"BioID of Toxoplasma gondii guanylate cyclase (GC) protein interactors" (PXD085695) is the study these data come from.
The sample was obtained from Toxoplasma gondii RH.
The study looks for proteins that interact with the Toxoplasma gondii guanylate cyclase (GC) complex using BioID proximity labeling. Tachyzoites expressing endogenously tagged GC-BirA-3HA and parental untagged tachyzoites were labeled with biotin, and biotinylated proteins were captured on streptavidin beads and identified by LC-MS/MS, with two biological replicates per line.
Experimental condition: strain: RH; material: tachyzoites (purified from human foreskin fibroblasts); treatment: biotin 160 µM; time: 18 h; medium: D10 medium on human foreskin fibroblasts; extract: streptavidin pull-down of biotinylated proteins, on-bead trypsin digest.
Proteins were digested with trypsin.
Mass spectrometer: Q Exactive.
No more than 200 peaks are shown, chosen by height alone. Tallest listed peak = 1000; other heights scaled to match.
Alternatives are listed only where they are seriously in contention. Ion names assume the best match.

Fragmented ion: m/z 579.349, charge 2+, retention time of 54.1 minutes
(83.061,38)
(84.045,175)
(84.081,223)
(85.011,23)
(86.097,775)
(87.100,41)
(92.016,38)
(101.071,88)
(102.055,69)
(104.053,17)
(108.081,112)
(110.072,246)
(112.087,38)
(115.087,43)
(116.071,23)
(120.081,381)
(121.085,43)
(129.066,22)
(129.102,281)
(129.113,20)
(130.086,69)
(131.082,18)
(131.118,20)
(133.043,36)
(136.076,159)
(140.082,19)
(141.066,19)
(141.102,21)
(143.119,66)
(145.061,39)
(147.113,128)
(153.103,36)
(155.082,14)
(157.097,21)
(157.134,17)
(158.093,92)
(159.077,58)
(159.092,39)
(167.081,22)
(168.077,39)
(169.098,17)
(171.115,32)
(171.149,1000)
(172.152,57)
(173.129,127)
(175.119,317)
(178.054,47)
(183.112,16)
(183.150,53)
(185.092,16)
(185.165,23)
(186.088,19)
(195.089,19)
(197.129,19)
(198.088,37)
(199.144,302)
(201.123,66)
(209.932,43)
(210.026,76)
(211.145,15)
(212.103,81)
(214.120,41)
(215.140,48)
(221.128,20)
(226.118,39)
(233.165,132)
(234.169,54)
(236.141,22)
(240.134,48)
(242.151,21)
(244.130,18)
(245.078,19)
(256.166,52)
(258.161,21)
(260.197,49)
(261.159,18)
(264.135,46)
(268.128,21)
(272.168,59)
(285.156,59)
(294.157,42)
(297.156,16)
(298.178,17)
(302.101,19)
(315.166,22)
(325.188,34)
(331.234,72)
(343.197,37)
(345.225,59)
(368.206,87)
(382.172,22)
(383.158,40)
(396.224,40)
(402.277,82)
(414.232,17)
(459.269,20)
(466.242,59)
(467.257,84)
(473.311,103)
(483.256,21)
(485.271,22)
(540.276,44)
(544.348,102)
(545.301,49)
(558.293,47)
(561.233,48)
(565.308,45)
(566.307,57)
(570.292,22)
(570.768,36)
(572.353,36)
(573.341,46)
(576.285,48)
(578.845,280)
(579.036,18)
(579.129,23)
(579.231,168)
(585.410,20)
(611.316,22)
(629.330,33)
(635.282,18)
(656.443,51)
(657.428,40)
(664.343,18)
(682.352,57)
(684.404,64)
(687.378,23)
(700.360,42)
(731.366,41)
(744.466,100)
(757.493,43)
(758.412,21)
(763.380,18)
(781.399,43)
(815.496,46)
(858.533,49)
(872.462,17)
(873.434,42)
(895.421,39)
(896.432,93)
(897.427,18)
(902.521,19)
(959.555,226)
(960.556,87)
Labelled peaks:
* 147.113 = y1
* 260.197 = y2
* 331.234 = y3
* 402.277 = y4
* 473.311 = y5
* 544.348 = y6
* 657.428 = y7
* 744.466 = y8
* 815.496 = y9
* 902.521 = y10
* 959.555 = y11
* 199.144 = b2
* 256.166 = b3
* 343.197 = b4
* 414.232 = b5
* 129.102 = y1-H2O
* 130.086 = y1-NH3
* 325.188 = b4-H2O
* 396.224 = b5-H2O
* 483.256 = b6-H2O
* 171.149 = a2
* 214.120 = int AAA
* 226.118 = int VGS-H2O
* 244.130 = int VGS
* 285.156 = int AAAA
* 315.166 = int VGSA
* 84.081 = Imm-K-NH3
* 86.097 = Imm-L/I
* 87.100 = Imm-L/I M+1
* 172.152 = a2 M+1
* 960.556 = y11 M+1
Proposed peptide: VVGSASLAAAALK
Conf.: confident, 99%
Elemental formula: C51H92N14O16; Monoisotopic mass: 1156.6816 Da; Matched intensity: 41%; Bond coverage: 11 of 12; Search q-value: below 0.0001; Protein match: Eukaryotic translation initiation factor 3 subunit K (BN1205_072805, A0A125YTI3); Protein positions: 213-225; Taxon: Toxoplasma gondii; Measured neutral mass: 1156.683 Da; Stretches of unproven order: none